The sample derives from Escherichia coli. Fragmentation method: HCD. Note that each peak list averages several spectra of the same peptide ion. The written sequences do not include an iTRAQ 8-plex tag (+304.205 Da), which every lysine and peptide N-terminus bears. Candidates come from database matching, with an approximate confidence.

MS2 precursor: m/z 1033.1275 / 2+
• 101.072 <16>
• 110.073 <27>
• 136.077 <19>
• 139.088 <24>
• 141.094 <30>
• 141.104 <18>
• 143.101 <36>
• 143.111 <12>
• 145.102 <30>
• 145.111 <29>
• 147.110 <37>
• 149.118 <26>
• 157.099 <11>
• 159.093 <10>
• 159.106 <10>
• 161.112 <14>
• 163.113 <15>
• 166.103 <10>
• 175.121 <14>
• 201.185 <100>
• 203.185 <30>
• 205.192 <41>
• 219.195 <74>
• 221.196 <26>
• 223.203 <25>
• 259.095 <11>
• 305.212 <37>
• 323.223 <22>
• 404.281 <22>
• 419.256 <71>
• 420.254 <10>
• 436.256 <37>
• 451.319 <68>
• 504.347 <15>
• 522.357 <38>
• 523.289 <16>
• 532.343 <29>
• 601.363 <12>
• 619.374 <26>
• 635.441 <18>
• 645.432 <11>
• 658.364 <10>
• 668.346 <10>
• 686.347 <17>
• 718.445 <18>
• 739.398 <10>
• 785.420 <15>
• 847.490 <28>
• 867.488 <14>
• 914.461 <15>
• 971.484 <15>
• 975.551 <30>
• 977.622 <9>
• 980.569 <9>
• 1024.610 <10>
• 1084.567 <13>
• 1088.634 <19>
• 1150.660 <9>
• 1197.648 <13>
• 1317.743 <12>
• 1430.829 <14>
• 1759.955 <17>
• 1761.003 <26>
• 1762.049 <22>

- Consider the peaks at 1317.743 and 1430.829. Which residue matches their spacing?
  A gap of 113.086 fits leucine or isoleucine (L/I), residue mass 113.084.

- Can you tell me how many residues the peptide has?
  13 amino acid residues.

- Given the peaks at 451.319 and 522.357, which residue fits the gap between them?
  Measured gap 71.038 versus residue mass 71.037: a match to alanine (A).

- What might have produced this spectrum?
  NLSVEQLTQLIAK (0.99)

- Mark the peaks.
  451.319 = y1+ +K | 522.357 = y2+ +A | 635.441 = y3+ +I | 977.622 = y6+ +TQL | 419.256 = b1+ +N | 532.343 = b2+ +L | 619.374 = b3+ +S | 718.445 = b4+ +V | 847.490 = b5+ +E | 975.551 = b6+ +Q | 1088.634 = b7+ +L | 1317.743 = b9+ +TQ | 1430.829 = b10+ +L | 601.363 = b3-H2O+ | 504.347 = a2+ | 1024.610 = prec-NH3++ | 101.072 = imm. Q | 305.212 = whole tag | 420.254 = b1+ 13C

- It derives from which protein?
  Potassium-transporting ATPase KdpC subunit (kdpC, P03961), residues 149 to 161.

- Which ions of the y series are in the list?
  y1, y2, y3 and y6.